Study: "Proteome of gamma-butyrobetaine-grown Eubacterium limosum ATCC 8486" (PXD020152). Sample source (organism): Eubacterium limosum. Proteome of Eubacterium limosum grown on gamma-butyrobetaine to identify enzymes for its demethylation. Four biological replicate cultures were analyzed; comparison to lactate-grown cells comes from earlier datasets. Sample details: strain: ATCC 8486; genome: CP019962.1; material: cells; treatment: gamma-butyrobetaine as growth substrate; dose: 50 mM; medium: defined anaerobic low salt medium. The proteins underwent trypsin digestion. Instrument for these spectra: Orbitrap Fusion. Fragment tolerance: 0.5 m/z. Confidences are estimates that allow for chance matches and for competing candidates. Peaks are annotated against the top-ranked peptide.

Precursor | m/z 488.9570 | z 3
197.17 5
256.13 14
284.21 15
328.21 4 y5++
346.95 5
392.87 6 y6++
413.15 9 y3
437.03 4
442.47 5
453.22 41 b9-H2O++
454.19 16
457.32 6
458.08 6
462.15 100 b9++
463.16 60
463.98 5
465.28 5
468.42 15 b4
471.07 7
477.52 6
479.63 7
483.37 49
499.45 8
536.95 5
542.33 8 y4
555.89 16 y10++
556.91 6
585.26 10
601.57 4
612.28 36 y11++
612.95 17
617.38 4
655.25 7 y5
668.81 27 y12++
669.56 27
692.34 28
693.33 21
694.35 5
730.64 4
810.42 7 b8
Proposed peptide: KLILGGVEIEHTR (prob. 0.99)
Chemical formula: C65H113N19O19
Share of listed intensity explained: 44%
Cleavages seen: 8 of 12
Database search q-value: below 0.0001
Source protein: 2-C-methyl-D-erythritol 2,4-cyclodiphosphate synthase (ispF, A0ABT5USQ8)
Location: 20-32
Measured neutral mass: 1463.849 Da